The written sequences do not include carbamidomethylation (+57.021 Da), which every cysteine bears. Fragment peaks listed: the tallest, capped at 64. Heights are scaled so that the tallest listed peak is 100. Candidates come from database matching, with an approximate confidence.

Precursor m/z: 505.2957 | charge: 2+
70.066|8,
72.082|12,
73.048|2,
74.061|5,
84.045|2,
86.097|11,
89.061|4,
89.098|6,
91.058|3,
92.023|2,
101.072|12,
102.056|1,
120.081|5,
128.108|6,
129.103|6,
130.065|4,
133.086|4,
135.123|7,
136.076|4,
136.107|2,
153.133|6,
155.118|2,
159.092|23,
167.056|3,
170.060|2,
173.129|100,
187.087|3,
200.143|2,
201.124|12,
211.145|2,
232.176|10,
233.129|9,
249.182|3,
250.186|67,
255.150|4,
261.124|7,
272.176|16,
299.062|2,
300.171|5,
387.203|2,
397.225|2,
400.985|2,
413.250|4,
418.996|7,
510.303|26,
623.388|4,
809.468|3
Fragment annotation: 70.066 (imm P) | 72.082 (imm V) | 74.061 (a1) | 86.097 (imm L/I) | 135.123 (y1-H2O) | 136.076 (imm Y) | 136.107 (y1-NH3) | 153.133 (y1) | 159.092 (imm W) | 173.129 (a2) | 201.124 (b2) | 211.145 (int. IP) | 232.176 (y2-H2O) | 233.129 (int. PY-CO) | 250.186 (y2) | 261.124 (int. PY) | 272.176 (int. WI-CO) | 300.171 (int. WI) | 387.203 (b3) | 397.225 (int. WIP) | 413.250 (y3) | 510.303 (y4) | 623.388 (y5) | 809.468 (y6)
Proposed peptide: TVWIPYPK(+6) [99%]
PTMs: a heavy SILAC label on K8
Precursor error: +2.8 ppm
Intensity explained: 80%
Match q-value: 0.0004
Protein match: Dipeptidyl peptidase 4 (Dpp4, P28843)
Location: 245-252
Measured neutral mass: 1008.577 Da
Stretches of unproven order: T1-V2

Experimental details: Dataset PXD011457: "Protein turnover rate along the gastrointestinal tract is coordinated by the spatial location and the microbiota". Source organism: Mus musculus. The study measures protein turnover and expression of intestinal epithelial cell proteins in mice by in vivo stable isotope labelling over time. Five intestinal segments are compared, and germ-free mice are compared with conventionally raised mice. Proteolysis was carried out with trypsin. Peptide fragmentation: HCD.